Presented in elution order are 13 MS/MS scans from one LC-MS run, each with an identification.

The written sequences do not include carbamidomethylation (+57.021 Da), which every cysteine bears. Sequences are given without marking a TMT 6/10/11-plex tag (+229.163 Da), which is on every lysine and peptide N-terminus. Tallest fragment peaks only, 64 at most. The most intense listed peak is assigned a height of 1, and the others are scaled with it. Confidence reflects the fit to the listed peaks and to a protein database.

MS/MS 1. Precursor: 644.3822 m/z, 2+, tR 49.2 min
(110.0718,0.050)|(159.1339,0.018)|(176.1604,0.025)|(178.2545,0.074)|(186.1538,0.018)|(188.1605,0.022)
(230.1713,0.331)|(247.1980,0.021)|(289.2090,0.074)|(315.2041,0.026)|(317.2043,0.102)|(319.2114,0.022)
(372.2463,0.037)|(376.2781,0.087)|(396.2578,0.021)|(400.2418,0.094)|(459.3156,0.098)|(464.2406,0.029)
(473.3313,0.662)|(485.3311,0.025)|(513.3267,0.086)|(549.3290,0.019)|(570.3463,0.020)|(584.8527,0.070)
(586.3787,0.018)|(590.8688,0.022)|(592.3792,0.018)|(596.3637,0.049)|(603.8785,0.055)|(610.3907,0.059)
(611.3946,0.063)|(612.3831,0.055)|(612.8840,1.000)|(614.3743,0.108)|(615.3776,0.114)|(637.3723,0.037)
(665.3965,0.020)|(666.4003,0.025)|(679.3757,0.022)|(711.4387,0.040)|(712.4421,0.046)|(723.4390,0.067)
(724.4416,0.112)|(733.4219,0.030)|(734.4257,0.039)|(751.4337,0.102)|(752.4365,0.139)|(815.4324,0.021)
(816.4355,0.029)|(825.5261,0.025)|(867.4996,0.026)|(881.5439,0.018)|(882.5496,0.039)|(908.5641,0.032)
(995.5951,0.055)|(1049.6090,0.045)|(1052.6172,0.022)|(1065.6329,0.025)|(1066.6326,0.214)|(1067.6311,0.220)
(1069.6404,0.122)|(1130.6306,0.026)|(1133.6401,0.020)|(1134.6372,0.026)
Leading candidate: SM[Oxidation]ITHPK
Conf.: confident, 99%
Assigned peaks: 473.3313 [y2], 230.1713 [whole tag], 614.3743 [b4-CH4SO], 751.4337 [b5-CH4SO], 317.2043 [b1], 400.2418 [b2-CH4SO], 376.2781 [y1], 513.3267 [b3-CH4SO], 289.2090 [a1], 610.3907 [y3], 612.3831 [p-CH4SO 2+], 110.0718 [imm H], 711.4387 [y4], 464.2406 [b2], 815.4324 [b5], 549.3290 [a3], 592.3792 [y3-H2O]

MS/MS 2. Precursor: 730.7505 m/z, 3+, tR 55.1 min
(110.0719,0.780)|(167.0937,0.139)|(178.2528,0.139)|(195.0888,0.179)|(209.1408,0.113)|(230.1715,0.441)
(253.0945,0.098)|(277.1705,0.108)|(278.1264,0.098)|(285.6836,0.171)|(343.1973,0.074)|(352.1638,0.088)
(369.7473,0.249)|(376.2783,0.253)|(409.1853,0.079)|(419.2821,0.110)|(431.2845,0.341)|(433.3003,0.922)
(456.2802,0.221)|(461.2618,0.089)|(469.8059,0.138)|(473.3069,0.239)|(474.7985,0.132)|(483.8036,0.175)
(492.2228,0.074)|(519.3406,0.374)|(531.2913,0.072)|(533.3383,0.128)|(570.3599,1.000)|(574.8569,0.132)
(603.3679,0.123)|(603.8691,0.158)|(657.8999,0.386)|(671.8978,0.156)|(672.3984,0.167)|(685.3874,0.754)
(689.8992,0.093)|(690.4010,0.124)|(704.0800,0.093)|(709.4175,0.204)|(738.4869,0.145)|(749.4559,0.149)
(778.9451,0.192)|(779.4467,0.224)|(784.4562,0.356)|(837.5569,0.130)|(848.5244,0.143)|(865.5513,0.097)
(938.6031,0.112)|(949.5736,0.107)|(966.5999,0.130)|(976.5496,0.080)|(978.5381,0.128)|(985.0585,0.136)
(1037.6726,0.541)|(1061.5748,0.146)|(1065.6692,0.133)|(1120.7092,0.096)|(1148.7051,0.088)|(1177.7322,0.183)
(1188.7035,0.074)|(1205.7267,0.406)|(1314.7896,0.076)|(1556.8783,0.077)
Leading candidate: SRPPVVTVM[Oxidation]GHVDHGK
Conf.: confident, 99%
Assigned peaks: 570.3599 [b3], 433.3003 [y2], 110.0719 [imm H], 685.3874 [y4], 1037.6726 [a8], 230.1715 [whole tag], 1205.7267 [b10-CH4SO], 784.4562 [y5], 376.2783 [y1], 473.3069 [b2], 456.2802 [b2-NH3], 709.4175 [p-CH4SO 3+], 195.0888 [internal GH], 483.8036 [b7 2+], 285.6836 [b3 2+], 749.4559 [b5-NH3], 1061.5748 [y8-CH4SO], 848.5244 [b6-NH3], 167.0937 [internal GH-CO], 1065.6692 [b8], 474.7985 [b7-H2O 2+], 837.5569 [a6], 966.5999 [b7], 533.3383 [b8 2+], 978.5381 [y7], 938.6031 [a7], 277.1705 [b3-NH3 2+], 949.5736 [b7-NH3], 253.0945 [internal DH], 865.5513 [b6], 461.2618 [y6 2+], 1148.7051 [b9-CH4SO], 352.1638 [internal HVD], 409.1853 [internal GHVD], 1556.8783 [y13-CH4SO], 343.1973 [y4 2+]

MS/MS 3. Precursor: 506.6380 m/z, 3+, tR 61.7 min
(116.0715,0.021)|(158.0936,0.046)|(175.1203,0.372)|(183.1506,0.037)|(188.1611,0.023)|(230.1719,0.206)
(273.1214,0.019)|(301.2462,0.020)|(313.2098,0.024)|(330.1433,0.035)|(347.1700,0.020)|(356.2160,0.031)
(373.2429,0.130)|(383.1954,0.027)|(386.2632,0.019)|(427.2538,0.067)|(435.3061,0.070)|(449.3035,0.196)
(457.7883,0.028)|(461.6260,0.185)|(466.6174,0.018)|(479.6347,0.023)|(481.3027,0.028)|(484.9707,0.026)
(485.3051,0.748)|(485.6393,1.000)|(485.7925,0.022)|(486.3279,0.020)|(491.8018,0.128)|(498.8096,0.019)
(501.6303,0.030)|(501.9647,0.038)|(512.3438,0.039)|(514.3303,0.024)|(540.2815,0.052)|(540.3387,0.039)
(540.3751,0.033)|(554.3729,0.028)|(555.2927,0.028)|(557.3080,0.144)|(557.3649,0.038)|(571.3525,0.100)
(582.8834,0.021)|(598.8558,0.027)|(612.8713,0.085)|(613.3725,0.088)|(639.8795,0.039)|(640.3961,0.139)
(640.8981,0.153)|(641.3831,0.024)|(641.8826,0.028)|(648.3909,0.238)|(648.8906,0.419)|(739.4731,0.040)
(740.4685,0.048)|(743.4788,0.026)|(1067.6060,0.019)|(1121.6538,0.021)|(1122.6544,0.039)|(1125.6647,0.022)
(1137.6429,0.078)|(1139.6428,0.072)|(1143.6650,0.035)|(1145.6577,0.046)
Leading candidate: M[Oxidation]NIKPLGDR
Conf.: fairly confident, 90%
Assigned peaks: 485.6393 [p-CH4SO 3+ iso1], 485.3051 [p-CH4SO 3+], 175.1203 [y1], 230.1719 [whole tag], 557.3080 [y5], 571.3525 [y8 2+], 427.2538 [b2-CH4SO], 540.2815 [y5-NH3], 158.0936 [y1-NH3], 540.3387 [b3-CH4SO], 330.1433 [y3-NH3], 481.3027 [b4 2+], 457.7883 [y6 2+], 514.3303 [y7 2+], 347.1700 [y3], 273.1214 [y2-NH3]

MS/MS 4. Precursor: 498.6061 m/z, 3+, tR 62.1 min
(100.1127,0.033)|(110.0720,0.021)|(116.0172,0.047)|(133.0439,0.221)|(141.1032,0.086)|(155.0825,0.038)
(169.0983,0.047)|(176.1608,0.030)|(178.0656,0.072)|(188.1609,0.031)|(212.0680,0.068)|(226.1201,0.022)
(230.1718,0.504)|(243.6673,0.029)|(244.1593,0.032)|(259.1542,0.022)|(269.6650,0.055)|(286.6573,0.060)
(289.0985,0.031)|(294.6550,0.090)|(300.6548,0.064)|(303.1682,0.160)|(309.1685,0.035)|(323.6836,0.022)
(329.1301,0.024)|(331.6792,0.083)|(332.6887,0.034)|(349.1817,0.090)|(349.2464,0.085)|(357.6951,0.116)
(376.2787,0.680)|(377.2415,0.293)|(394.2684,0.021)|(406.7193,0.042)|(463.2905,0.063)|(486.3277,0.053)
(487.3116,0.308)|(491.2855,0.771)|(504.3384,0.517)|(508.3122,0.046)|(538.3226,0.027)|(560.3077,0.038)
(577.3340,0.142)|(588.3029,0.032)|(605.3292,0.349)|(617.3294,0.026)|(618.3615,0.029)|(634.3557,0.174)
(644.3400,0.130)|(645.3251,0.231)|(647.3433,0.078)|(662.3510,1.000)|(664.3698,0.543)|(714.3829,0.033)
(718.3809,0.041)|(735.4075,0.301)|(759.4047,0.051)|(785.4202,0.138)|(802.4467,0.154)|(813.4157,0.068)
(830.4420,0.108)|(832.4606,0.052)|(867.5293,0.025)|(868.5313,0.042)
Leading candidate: FNNGPACQK
Conf.: confident, 99%
Assigned peaks: 662.3510 [b4], 491.2855 [b2], 376.2787 [y1], 664.3698 [y3], 504.3384 [y2], 230.1718 [whole tag], 605.3292 [b3], 487.3116 [y2-NH3], 735.4075 [y4], 377.2415 [b1], 645.3251 [b4-NH3], 133.0439 [imm C(cam)], 634.3557 [a4], 802.4467 [a6], 577.3340 [a3], 644.3400 [b4-H2O], 830.4420 [b6], 141.1032 [internal PA-CO], 349.2464 [a1], 647.3433 [y3-NH3], 813.4157 [b6-NH3], 463.2905 [a2], 486.3277 [y2-H2O], 832.4606 [y5], 759.4047 [b5], 169.0983 [internal PA], 718.3809 [y4-NH3], 155.0825 [internal GP], 332.6887 [y3 2+], 244.1593 [y2-NH3 2+], 588.3029 [b3-NH3], 289.0985 [internal CQ], 329.1301 [internal PAC], 226.1201 [internal GPA]

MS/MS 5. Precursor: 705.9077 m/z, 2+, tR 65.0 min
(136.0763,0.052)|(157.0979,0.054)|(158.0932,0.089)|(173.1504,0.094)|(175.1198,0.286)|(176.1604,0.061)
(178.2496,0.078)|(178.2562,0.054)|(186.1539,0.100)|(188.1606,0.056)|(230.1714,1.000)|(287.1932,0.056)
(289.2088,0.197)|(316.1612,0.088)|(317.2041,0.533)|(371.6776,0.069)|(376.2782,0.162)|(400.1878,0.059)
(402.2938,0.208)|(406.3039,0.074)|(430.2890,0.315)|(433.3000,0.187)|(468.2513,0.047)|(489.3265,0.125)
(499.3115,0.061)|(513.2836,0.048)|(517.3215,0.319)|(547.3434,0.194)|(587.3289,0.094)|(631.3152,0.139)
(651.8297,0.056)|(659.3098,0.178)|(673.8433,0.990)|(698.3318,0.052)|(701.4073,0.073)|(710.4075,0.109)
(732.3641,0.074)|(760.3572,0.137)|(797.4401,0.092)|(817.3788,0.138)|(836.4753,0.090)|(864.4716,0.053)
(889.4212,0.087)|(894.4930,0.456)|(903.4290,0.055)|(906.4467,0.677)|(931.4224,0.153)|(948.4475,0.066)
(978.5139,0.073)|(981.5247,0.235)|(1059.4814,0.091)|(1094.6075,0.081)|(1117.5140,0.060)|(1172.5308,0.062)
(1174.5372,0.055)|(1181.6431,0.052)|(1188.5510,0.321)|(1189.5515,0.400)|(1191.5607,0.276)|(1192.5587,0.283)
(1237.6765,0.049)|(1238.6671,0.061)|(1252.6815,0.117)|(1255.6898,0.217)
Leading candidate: SISPSYNGK
Conf.: confident, 99%
Assigned peaks: 230.1714 [whole tag], 317.2041 [b1], 894.4930 [y6], 517.3215 [b3], 430.2890 [b2], 981.5247 [y7], 402.2938 [a2], 289.2088 [a1], 547.3434 [y3], 433.3000 [y2], 376.2782 [y1], 489.3265 [a3], 710.4075 [y4], 797.4401 [y5], 836.4753 [a6], 1094.6075 [y8], 978.5139 [b7], 701.4073 [b5], 499.3115 [b3-H2O], 864.4716 [b6], 136.0763 [imm Y]

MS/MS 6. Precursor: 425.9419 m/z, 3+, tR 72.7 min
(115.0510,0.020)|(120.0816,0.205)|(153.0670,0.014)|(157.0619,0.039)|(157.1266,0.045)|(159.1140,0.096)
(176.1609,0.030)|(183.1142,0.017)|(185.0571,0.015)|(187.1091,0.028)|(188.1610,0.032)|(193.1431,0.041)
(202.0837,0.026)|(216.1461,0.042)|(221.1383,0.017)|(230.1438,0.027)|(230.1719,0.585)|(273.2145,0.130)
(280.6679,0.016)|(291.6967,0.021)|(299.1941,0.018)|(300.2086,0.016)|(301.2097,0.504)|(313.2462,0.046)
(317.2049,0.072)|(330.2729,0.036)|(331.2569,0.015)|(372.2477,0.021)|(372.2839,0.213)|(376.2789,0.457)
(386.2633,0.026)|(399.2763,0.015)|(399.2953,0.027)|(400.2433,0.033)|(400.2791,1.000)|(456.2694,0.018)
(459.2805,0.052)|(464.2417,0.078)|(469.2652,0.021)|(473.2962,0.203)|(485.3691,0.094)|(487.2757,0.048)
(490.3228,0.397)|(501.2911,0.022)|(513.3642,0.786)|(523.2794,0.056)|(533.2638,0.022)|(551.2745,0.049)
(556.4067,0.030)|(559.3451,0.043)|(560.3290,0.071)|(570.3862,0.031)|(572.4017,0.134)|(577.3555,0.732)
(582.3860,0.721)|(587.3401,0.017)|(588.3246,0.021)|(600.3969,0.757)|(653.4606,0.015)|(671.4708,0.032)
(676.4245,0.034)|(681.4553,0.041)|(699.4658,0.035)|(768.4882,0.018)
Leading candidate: AVLSVSNK
Conf.: confident, 99%
Assigned peaks: 400.2791 [b2], 513.3642 [b3], 600.3969 [b4], 577.3555 [y3], 582.3860 [b4-H2O], 230.1719 [whole tag], 301.2097 [b1], 376.2789 [y1], 490.3228 [y2], 372.2839 [a2], 473.2962 [y2-NH3], 572.4017 [a4], 273.2145 [a1], 159.1140 [internal SV-CO], 485.3691 [a3], 560.3290 [y3-NH3], 559.3451 [y3-H2O], 681.4553 [b5-H2O], 699.4658 [b5], 676.4245 [y4], 671.4708 [a5], 187.1091 [internal SV], 202.0837 [internal SN], 768.4882 [b6-H2O], 280.6679 [y3-NH3 2+]

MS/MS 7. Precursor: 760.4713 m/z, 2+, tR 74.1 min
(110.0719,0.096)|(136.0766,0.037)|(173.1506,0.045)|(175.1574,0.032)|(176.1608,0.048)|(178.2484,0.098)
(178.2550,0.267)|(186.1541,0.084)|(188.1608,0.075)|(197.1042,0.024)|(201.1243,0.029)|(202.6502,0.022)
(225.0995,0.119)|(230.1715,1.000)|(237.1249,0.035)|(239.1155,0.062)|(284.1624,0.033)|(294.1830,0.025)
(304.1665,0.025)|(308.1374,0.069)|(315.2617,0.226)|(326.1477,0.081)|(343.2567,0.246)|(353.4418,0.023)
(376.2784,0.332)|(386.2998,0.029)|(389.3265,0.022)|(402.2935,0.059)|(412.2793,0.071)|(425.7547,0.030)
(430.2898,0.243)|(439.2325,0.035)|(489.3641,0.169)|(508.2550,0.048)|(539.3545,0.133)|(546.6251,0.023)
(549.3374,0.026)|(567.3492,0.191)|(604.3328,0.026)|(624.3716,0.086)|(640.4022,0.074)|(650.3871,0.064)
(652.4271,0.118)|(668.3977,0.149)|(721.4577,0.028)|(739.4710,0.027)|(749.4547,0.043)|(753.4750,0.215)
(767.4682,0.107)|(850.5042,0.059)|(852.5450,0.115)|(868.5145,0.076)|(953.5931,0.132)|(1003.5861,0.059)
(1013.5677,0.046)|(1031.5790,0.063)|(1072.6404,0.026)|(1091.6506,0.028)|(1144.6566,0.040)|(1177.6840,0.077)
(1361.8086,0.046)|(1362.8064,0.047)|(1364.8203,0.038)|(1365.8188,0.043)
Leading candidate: LSHTVTYLK
Conf.: confident, 99%
Assigned peaks: 230.1715 [whole tag], 376.2784 [y1], 343.2567 [b1], 430.2898 [b2], 315.2617 [a1], 753.4750 [y4], 567.3492 [b3], 489.3641 [y2], 668.3977 [b4], 539.3545 [a3], 953.5931 [y6], 225.0995 [internal SH], 652.4271 [y3], 852.5450 [y5], 767.4682 [b5], 110.0719 [imm H], 326.1477 [internal SHT], 1177.6840 [y8], 868.5145 [b6], 640.4022 [a4], 412.2793 [b2-H2O], 308.1374 [internal SHT-H2O], 650.3871 [b4-H2O], 1031.5790 [b7], 239.1155 [internal HT], 402.2935 [a2], 850.5042 [b6-H2O], 1003.5861 [a7], 1013.5677 [b7-H2O], 749.4547 [b5-H2O], 1144.6566 [b8], 136.0766 [imm Y], 439.2325 [internal HTVT], 425.7547 [b6-H2O 2+], 201.1243 [internal TV], 739.4710 [a5], 1072.6404 [y7-H2O], 549.3374 [b3-H2O], 197.1042 [internal SH-CO]

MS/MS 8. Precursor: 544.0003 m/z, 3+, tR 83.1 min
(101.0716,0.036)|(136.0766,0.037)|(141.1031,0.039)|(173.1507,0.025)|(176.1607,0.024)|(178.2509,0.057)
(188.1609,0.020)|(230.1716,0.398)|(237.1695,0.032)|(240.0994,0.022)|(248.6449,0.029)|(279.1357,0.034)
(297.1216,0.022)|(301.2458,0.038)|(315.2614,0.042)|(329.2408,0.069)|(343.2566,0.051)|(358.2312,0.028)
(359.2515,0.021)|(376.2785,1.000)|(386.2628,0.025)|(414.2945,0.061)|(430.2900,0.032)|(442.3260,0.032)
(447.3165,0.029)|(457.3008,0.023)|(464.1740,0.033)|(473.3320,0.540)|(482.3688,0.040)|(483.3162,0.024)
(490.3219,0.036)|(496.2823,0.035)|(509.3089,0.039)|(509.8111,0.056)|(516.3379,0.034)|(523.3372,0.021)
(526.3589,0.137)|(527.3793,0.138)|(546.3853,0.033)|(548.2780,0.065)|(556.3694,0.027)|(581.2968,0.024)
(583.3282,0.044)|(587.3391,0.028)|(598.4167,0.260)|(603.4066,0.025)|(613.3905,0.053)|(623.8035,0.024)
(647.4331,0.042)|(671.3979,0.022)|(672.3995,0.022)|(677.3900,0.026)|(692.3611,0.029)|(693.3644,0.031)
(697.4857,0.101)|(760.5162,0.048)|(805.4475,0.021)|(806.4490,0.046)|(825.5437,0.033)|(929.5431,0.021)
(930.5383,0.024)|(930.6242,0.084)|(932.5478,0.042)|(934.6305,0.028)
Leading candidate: LALAVQQGM[Oxidation]PK
Conf.: confident, 99%
Assigned peaks: 376.2785 [y1], 473.3320 [y2], 230.1716 [whole tag], 598.4167 [b4], 527.3793 [b3], 697.4857 [b5], 414.2945 [b2], 613.3905 [y4-CH4SO], 343.2566 [b1], 315.2614 [a1], 101.0716 [imm Q], 825.5437 [b6], 237.1695 [y2 2+], 556.3694 [y3-CH4SO], 677.3900 [y4], 805.4475 [y5], 359.2515 [y1-NH3]

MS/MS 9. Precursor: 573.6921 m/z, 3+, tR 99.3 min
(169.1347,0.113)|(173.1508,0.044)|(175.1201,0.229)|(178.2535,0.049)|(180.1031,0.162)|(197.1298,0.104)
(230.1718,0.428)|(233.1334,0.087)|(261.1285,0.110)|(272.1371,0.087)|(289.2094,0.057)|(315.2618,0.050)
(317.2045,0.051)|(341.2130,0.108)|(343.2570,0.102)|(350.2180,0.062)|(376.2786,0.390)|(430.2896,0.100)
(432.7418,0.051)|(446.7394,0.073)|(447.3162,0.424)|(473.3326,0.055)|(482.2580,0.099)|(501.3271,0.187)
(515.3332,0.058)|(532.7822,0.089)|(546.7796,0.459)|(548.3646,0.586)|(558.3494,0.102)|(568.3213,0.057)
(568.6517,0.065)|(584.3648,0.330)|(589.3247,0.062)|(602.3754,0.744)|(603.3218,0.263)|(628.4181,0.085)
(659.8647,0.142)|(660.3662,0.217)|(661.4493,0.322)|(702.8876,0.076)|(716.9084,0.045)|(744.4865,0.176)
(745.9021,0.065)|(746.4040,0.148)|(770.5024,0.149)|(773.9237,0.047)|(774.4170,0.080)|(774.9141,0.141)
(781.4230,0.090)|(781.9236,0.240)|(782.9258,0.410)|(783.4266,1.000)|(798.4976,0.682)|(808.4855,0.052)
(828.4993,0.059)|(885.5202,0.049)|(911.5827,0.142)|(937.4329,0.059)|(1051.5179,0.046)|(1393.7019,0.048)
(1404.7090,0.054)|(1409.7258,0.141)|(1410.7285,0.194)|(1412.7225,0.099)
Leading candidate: ISATPVIM[Oxidation]LTAK
Conf.: confident, 99%
Assigned peaks: 602.3754 [b4], 798.4976 [b6], 548.3646 [y3], 230.1718 [whole tag], 447.3162 [y2], 376.2786 [y1], 584.3648 [b4-H2O], 661.4493 [y4], 501.3271 [b3], 744.4865 [y5-CH4SO], 770.5024 [a6], 911.5827 [b7], 343.2570 [b1], 430.2896 [b2], 473.3326 [a3], 808.4855 [y5], 315.2618 [a1]

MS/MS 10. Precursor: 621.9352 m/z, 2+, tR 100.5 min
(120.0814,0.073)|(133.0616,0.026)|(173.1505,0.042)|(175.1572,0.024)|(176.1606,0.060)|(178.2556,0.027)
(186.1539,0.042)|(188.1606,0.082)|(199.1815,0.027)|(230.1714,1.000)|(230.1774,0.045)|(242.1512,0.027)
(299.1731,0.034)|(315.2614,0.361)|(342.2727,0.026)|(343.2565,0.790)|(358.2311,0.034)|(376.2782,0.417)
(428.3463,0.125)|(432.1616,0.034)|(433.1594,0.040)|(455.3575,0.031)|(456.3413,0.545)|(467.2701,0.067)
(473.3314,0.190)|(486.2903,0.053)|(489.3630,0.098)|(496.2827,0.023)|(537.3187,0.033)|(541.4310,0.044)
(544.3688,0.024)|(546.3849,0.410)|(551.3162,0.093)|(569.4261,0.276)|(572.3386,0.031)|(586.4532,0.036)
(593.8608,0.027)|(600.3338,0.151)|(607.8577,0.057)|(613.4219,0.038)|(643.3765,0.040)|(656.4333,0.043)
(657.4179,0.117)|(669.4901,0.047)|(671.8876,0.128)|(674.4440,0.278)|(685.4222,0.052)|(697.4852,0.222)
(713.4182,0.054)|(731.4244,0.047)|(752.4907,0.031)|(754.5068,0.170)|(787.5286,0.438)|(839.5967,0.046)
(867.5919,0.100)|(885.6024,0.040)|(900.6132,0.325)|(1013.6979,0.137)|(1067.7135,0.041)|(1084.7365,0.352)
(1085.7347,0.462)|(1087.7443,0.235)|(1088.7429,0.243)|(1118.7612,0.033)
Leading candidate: LILQGLK
Conf.: confident, 99%
Assigned peaks: 230.1714 [whole tag], 343.2565 [b1], 456.3413 [b2], 787.5286 [y5], 376.2782 [y1], 546.3849 [y3], 315.2614 [a1], 900.6132 [y6], 674.4440 [y4], 569.4261 [b3], 697.4852 [b4], 754.5068 [b5], 428.3463 [a2], 657.4179 [y4-NH3], 867.5919 [b6], 489.3630 [y2], 669.4901 [a4], 839.5967 [a6], 541.4310 [a3], 656.4333 [y4-H2O], 613.4219 [p-NH3 2+], 299.1731 [internal LQG], 242.1512 [internal LQ]

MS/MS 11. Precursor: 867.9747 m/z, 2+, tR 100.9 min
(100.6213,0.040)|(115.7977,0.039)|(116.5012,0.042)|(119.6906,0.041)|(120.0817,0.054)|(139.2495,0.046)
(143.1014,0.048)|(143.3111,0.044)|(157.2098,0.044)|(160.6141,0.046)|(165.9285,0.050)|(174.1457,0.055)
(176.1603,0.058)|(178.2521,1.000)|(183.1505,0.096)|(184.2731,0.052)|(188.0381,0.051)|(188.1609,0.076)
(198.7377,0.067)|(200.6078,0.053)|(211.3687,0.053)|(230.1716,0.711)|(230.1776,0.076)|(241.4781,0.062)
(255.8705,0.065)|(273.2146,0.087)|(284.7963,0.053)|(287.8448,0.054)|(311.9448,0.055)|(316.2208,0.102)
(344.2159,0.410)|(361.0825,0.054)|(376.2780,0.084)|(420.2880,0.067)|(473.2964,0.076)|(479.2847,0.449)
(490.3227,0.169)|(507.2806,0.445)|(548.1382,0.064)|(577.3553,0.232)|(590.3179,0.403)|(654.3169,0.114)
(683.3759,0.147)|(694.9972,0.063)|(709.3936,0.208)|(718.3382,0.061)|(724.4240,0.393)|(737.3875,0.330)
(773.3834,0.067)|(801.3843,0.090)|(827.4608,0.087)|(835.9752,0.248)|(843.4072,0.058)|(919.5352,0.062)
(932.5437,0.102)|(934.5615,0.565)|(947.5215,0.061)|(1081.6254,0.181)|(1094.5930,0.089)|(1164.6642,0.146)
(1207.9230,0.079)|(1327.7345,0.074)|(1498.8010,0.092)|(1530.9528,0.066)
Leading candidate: NYM[Oxidation]FPIFSNK
Conf.: confident, 99%
Assigned peaks: 230.1716 [whole tag], 934.5615 [y6], 479.2847 [a2], 507.2806 [b2], 344.2159 [b1], 590.3179 [b3-CH4SO], 724.4240 [y4], 737.3875 [b4-CH4SO], 835.9752 [p-CH4SO 2+], 577.3553 [y3], 1081.6254 [y7], 490.3227 [y2], 1164.6642 [y8-CH4SO], 654.3169 [b3], 316.2208 [a1], 801.3843 [b4], 1094.5930 [b7-CH4SO], 376.2780 [y1], 473.2964 [y2-NH3], 1327.7345 [y9-CH4SO], 947.5215 [b6-CH4SO], 120.0817 [imm F]

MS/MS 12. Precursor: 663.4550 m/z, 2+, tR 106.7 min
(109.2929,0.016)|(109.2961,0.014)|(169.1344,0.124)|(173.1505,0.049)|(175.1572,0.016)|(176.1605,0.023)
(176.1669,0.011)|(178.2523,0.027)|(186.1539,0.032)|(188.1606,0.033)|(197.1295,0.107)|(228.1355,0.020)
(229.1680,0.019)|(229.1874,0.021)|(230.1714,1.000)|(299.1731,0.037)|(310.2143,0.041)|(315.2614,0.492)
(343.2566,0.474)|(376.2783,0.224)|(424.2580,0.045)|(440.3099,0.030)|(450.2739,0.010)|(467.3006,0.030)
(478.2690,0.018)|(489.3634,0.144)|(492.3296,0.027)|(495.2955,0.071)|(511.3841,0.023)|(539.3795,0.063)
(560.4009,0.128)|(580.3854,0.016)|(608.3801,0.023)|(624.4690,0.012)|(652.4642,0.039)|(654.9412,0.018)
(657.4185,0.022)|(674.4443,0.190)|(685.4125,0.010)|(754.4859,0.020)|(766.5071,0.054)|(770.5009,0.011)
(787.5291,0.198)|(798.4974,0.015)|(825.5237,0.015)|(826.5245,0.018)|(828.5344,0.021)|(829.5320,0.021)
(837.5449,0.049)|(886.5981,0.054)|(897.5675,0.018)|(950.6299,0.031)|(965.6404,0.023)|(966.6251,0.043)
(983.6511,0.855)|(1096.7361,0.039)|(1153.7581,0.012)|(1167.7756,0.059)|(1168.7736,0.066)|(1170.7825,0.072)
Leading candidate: IPVLNALK
Conf.: confident, 99%
Assigned peaks: 230.1714 [whole tag], 983.6511 [y7], 315.2614 [a1], 343.2566 [b1], 376.2783 [y1], 787.5291 [y5], 674.4443 [y4], 489.3634 [y2], 560.4009 [y3], 169.1344 [internal PV-CO], 197.1295 [internal PV], 495.2955 [internal PVLNA], 539.3795 [b3], 766.5071 [b5], 886.5981 [y6], 837.5449 [b6], 424.2580 [internal PVLN], 966.6251 [y7-NH3], 310.2143 [internal PVL], 652.4642 [b4], 299.1731 [internal LNA], 950.6299 [b7], 440.3099 [b2], 492.3296 [y7 2+], 511.3841 [a3], 608.3801 [internal PVLNAL], 657.4185 [y4-NH3], 228.1355 [internal LN], 654.9412 [p-NH3 2+], 624.4690 [a4], 770.5009 [y5-NH3]

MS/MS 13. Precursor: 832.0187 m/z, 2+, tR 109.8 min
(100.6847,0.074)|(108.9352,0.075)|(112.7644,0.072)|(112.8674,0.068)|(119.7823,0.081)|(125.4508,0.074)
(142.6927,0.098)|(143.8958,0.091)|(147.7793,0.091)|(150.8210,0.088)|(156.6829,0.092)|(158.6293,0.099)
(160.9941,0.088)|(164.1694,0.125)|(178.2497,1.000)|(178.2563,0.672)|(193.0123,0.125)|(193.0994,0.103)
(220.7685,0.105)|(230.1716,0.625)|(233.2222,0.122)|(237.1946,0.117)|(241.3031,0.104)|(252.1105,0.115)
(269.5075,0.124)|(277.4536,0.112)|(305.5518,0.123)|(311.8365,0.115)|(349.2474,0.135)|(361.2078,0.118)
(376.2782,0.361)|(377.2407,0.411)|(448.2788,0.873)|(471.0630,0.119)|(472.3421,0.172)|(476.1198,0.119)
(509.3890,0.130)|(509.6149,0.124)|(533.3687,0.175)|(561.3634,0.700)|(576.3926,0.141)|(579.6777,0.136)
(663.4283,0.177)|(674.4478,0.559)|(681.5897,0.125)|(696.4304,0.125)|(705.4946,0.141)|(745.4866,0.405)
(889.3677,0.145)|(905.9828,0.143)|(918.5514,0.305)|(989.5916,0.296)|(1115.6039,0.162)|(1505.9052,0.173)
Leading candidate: FAIIASPASTVK
Conf.: confident, 99%
Assigned peaks: 448.2788 [b2], 561.3634 [b3], 230.1716 [whole tag], 674.4478 [b4], 377.2407 [b1], 745.4866 [b5], 376.2782 [y1], 918.5514 [y7], 989.5916 [y8], 663.4283 [y4], 533.3687 [a3], 576.3926 [y3], 349.2474 [a1]

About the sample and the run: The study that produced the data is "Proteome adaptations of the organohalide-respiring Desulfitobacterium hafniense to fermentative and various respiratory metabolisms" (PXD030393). The sample under study is from Desulfitobacterium hafniense DCB-2. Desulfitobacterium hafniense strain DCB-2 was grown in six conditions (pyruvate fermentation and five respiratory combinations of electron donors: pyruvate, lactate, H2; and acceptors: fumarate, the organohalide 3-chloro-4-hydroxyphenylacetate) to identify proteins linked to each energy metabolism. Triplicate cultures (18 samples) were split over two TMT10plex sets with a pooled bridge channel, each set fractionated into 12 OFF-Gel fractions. Experimental condition: strain: DCB-2; material: cells; extract: OFF-Gel peptide fraction; fraction: 12. Enzyme used for proteolysis: trypsin. Acquired on Orbitrap Fusion Lumos with HCD.